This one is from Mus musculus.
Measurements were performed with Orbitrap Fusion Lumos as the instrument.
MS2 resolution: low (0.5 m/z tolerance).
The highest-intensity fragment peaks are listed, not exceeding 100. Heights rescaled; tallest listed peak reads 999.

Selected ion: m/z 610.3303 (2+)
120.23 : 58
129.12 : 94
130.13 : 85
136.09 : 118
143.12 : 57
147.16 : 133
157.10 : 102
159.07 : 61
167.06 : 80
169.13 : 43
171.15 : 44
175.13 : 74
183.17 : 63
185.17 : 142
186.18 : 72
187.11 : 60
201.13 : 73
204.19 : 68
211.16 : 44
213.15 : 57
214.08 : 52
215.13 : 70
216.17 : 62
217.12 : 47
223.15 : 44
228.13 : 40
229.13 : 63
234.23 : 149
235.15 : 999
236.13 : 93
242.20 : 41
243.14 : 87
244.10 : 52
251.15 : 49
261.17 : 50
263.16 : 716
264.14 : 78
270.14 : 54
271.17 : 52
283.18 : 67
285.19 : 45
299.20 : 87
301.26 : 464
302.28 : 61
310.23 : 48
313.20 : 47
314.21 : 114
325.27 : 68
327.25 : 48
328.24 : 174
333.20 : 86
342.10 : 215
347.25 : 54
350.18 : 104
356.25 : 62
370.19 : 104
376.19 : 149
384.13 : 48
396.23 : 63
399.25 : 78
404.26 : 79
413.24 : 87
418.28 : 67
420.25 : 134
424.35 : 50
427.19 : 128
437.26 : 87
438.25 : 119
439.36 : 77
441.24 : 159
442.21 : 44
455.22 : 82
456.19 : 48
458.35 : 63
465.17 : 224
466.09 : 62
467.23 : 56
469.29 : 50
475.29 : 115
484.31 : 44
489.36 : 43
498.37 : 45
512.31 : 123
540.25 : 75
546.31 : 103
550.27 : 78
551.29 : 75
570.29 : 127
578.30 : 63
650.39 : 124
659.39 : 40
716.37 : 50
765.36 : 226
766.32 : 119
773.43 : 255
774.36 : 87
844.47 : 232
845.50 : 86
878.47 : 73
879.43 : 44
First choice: (-nh3)-QMVIDVLHPGK
Estimated confidence: 99%
Other contenders: -
Modifications: ammonia loss on the N-terminus | Precursor error: +2.4 ppm | Share of listed intensity explained: 24% | Neutral mass: 1218.646 Da
Identified fragments: 147.16 y1+ +K, 204.19 y2+ +G, 301.26 y3+ +P, 650.39 y6+ +VLH, 878.47 y8+ +ID, 243.14 b2+ +(-nh3)-QM, 342.10 b3+ +V, 455.22 b4+ +I, 570.29 b5+ +D, 129.12 y1-H2O+, 283.18 y3-H2O+, 420.25 y4-H2O+, 437.26 b4-H2O+, 215.13 a2+, 314.21 a3+, 427.19 a4+, 438.25 y4+ or b4-NH3+, 765.36 y7+ or b7-NH3+, 879.43 y8+ isotope